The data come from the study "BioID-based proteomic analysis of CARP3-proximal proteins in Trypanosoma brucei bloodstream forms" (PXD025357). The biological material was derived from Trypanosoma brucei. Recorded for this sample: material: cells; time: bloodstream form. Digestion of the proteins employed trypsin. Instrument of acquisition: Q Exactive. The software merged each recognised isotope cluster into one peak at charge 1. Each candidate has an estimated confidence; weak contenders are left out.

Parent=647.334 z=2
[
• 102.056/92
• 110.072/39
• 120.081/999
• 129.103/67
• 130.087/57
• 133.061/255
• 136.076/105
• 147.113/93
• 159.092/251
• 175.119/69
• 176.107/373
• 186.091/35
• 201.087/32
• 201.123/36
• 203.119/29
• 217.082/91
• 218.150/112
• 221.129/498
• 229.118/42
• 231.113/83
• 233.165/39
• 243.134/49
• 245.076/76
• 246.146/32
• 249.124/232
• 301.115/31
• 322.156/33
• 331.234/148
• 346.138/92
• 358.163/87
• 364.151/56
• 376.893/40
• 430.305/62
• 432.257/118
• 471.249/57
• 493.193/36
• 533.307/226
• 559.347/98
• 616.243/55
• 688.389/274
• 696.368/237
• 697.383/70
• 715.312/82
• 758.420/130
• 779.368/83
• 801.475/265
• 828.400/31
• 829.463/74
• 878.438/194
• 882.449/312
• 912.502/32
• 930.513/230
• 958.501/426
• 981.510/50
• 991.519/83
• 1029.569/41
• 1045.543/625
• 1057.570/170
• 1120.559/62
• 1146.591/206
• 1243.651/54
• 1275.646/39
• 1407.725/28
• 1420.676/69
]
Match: FTDELEEVLAK
Posterior probability: 99%
Modifications: none
Molecular formula: C58H92N12O21
Calculated mass: 1292.6500 Da
Explained intensity: 55%
Bonds covered: 10 of 10
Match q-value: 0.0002
Source protein: 2,3-bisphosphoglycerate-independent phosphoglycerate mutase (PGAM, Q38AH1)
Position in protein: 175-185
Organism: Trypanosoma brucei
Observed mass: 1292.653 Da
Identified fragments: immonium E at 102.056; immonium F at 120.081; y1-H2O at 129.103; y1-NH3 at 130.087; y1 at 147.113; y2-NH3 at 201.123; int(TD) at 217.082; y2 at 218.150; a2 at 221.129; int(EV) at 229.118; b2-H2O at 231.113; int(EL) at 243.134; int(DE) at 245.076; b2 at 249.124; y3 at 331.234; b3-H2O at 346.138; int(DEL) at 358.163; b3 at 364.151; y4 at 430.305; int(LEEV) at 471.249; b4 at 493.193; y5 at 559.347; y6 at 688.389; y7 at 801.475; y8-H2O at 912.502; y8 at 930.513; y9 at 1045.543; y10 at 1146.591